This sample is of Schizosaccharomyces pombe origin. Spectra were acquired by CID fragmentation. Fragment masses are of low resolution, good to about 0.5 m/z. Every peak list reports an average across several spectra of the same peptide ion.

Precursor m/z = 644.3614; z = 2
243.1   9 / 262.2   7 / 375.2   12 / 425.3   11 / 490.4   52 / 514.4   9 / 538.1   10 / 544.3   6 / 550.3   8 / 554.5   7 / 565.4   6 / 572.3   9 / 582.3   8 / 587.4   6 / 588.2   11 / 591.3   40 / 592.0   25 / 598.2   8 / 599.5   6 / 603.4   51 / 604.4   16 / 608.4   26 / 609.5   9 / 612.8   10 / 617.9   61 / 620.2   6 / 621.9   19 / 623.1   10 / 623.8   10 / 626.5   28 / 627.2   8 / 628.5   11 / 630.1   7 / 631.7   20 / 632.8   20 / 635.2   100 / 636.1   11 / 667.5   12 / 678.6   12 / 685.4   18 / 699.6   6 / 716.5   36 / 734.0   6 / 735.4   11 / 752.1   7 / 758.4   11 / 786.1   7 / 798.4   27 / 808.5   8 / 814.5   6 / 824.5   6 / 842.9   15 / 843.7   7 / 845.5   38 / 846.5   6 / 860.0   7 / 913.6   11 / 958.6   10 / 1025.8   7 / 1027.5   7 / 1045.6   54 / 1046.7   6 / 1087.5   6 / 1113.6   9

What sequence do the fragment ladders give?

The precursor is at m/z 644.3614, its charge is 2+, and its neutral mass is 1286.708 Da.

Starting from water plus a proton (19.018), the y series reads from the C-terminus:
y2 262.2: +243.2 = maybe D + K/Q, or E + N, or G + W, or R + S; order not shown
y3 375.2: +113.0 = L/I
y4 490.4: +115.2 = D
y5 603.4: +113.0 = L/I
y6 716.5: +113.1 = L/I
y7 845.5: +129.0 = E
y8 958.6: +113.1 = L/I
y9 1045.6: +87.0 = S
Gap between the last y ion and the whole peptide (MH+): 242.1 = maybe E + L/I, or K/Q + N; order not shown

Starting from a proton (1.007), the b series reads from the N-terminus:
b2 243.1: +242.1 = maybe E + L/I, or K/Q + N; order not shown
b(n) 572.3: +329.2 = a gap, not read here
b(n) 685.4: +113.1 = L/I
b(n) 798.4: +113.0 = L/I
b(n) 913.6: +115.2 = D
b(n) 1113.6: +200.0 = maybe A + E, or C + P, or L/I + S, or T + V; order not shown
End of the b ladder to MH+ - H2O: 156.1 = R

Across the two ladders, b 1113.6 to the complement of y 262.2: 87.1 = S

The steps fix [242.1]SLELLDLSR, where a mass stands for residues that they leave open. L stands for leucine or isoleucine, which have the same mass.

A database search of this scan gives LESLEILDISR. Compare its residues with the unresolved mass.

- LE: calculated 242.127, observed 242.1
Total: 1286.708 Da calculated, 1286.708 Da from the precursor.

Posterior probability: 99%
Fragment annotation: [(262.2, "y2"), (375.2, "y3"), (490.4, "y4"), (603.4, "y5"), (716.5, "y6"), (845.5, "y7"), (958.6, "y8"), (1045.6, "y9"), (243.1, "b2"), (572.3, "b5"), (685.4, "b6"), (798.4, "b7"), (913.6, "b8"), (1113.6, "b10"), (425.3, "b4-H2O"), (544.3, "a5"), (635.2, "parent-H2O++"), (604.4, "y5 13C"), (846.5, "y7 13C"), (1046.7, "y9 13C")]